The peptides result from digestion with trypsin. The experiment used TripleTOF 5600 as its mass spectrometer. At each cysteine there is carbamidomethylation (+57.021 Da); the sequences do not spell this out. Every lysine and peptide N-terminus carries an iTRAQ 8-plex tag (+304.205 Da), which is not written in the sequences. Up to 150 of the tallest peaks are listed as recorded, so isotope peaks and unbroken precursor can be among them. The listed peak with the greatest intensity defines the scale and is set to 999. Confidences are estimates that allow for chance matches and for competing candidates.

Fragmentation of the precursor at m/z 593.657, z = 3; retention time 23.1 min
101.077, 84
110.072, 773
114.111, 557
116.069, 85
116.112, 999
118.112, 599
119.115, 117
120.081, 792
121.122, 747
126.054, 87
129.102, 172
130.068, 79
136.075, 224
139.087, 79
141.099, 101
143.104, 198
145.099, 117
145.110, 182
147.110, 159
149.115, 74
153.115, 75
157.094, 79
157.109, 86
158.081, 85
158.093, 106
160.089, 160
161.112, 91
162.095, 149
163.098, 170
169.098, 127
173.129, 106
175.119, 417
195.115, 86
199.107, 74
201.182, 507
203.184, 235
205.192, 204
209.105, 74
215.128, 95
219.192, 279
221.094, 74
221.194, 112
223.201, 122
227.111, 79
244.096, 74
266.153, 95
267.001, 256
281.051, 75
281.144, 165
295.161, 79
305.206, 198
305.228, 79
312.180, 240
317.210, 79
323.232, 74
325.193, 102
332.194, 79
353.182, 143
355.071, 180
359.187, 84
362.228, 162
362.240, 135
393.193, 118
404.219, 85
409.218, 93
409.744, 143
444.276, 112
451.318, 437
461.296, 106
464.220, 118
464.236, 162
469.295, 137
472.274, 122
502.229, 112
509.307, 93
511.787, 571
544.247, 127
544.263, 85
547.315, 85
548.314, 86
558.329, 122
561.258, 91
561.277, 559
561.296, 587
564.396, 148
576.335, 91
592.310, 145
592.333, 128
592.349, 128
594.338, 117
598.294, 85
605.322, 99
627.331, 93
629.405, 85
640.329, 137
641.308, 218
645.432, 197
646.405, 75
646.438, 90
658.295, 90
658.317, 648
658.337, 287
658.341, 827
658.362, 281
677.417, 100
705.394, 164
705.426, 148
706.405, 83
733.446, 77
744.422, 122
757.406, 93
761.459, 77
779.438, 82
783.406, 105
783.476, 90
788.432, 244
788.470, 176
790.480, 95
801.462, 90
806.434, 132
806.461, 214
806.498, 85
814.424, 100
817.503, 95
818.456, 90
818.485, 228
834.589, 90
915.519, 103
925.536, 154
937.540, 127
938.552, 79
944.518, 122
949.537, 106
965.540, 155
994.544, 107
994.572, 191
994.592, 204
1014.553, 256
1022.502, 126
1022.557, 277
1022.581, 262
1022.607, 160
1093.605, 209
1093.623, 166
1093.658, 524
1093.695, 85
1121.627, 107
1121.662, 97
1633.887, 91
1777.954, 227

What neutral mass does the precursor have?
By the relation M = (m/z − 1.00728) × 3, M is 1777.949 Da.

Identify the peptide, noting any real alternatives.
RGGVSGFGVPPASMR - 99%

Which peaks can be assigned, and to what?
ion	m/z
tag reporter	114.111
tag reporter	116.112
tag reporter	118.112
tag reporter	119.115
tag reporter	121.122
y1-H2O	157.109
y1-NH3	158.093
y1	175.119
y5 2+	281.144
internal-PPAS	353.182
y3	393.193
b6 2+	409.744
y4	464.236
b8 2+	511.787
y5-NH3	544.247
y11-H2O 2+	544.263
b3-NH3	558.329
y5	561.277
y6-H2O	640.329
y6-NH3	641.308
y6	658.337
b11 2+	658.362
b5-NH3	744.422
y7	757.406
b5	761.459
a6	790.480
b6-NH3	801.462
y8	814.424
b6	818.485
b7	965.540
a8	994.572
b8	1022.557
b9	1121.627

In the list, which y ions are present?
y1, y3, y4, y5, y6, y7 and y8.